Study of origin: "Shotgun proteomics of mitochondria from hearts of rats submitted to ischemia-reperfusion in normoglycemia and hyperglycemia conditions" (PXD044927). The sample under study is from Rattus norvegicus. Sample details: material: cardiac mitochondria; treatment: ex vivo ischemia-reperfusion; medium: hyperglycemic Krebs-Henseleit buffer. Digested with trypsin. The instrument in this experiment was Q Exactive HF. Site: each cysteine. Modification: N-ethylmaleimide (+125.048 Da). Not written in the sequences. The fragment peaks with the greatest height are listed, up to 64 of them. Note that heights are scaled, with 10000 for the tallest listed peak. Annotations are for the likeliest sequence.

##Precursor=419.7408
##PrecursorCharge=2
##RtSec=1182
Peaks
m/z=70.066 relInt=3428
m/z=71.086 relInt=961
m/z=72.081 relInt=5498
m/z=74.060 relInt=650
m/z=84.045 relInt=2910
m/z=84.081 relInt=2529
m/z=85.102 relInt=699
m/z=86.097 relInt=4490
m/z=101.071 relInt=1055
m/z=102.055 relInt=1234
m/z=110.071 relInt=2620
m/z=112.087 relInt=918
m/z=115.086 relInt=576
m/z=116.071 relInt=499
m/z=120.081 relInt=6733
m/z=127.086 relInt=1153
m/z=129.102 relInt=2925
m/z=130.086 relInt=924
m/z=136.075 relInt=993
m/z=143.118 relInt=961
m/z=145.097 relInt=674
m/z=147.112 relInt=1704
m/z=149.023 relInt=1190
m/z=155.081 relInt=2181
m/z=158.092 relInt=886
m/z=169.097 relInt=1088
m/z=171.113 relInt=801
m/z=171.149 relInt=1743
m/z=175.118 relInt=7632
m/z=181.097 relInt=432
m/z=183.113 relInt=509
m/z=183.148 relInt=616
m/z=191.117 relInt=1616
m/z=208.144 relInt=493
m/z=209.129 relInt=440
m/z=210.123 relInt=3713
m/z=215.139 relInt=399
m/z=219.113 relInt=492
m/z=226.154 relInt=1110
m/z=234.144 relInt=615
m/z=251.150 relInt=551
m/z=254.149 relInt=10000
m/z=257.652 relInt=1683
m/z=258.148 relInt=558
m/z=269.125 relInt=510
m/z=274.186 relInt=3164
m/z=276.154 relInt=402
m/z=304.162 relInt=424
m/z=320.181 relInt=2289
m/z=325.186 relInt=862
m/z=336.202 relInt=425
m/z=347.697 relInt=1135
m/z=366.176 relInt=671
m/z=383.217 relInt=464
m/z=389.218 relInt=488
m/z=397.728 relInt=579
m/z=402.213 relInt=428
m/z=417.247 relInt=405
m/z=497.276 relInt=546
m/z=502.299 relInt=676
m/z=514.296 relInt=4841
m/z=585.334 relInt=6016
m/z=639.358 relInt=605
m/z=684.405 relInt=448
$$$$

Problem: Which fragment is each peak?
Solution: 175.118 [y1], 304.162 [y2], 417.247 [y3], 514.296 [y4], 257.652 [y4++], 684.405 [y6], 155.081 [b2], 325.186 [b4], 158.092 [y1-NH3], 497.276 [y4-NH3], 127.086 [a2], 70.066 [imm(P)], 84.045 [imm(E-H2O)], 86.097 [imm(L/I)], 102.055 [imm(E)], 112.087 [imm(R-NH3)]

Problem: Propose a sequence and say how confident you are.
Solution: GPGLPLER
Confidence: 0.98

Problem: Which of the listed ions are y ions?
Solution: y1, y2, y3, y4 and y6.

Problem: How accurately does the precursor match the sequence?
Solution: Calc. m/z 419.7427, error -4.5 ppm.

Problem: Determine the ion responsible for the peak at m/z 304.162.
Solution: Identity of m/z 304.162: y2 - the last 2 residues (ER), charge 1+.